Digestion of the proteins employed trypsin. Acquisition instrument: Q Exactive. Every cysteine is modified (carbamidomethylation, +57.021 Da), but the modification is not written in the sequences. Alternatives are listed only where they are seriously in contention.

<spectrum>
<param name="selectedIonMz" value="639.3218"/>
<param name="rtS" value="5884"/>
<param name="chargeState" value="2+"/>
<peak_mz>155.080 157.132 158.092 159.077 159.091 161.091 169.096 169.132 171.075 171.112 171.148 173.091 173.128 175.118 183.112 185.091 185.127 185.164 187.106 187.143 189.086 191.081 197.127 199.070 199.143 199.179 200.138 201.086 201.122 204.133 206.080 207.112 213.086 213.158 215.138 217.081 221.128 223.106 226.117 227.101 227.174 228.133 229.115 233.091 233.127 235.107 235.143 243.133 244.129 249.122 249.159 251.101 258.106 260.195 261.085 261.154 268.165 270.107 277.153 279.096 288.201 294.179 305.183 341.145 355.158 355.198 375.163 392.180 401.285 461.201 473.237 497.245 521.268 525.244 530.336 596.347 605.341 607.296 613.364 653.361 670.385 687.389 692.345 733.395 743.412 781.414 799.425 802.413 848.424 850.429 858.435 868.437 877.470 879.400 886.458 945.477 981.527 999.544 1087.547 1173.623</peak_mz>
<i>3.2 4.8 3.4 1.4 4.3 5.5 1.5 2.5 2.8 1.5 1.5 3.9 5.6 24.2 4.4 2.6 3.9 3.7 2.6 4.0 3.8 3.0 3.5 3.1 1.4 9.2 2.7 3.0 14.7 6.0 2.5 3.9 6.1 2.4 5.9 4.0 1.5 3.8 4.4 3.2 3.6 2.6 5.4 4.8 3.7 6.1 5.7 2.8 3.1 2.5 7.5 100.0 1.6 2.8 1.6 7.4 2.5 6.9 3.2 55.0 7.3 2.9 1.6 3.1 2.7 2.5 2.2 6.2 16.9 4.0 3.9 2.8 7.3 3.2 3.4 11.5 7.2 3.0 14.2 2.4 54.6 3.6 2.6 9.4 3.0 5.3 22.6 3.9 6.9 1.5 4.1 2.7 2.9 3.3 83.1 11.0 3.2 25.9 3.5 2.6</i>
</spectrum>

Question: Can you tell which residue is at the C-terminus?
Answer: That is arginine (R).

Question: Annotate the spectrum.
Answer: 175.118 = y1; 288.201 = y2; 401.285 = y3; 613.364 = y5; 670.385 = y6; 799.425 = y7; 999.544 = y9; 279.096 = b2; 158.092 = y1-NH3; 653.361 = y6-NH3; 781.414 = y7-H2O; 981.527 = y9-H2O; 261.085 = b2-H2O; 461.201 = b4-H2O; 251.101 = a2; 155.080 = internal-GP; 173.128 = internal-VT-CO; 183.112 = internal-VT-H2O; 185.091 = internal-PN(deam)-CO; 199.179 = internal-IL-CO; 201.122 = internal-VT; 213.086 = internal-PN(deam); 227.174 = internal-IL; 229.115 = internal-N(deam)I; 270.107 = internal-GPN(deam)

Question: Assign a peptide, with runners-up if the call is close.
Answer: {"DYVTEGPN(deam)ILR": "almost certain, 98%"}

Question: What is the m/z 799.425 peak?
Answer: The ion observed at m/z 799.425 is y7. It represents the last 7 residues (EGPNILR), charge 1+.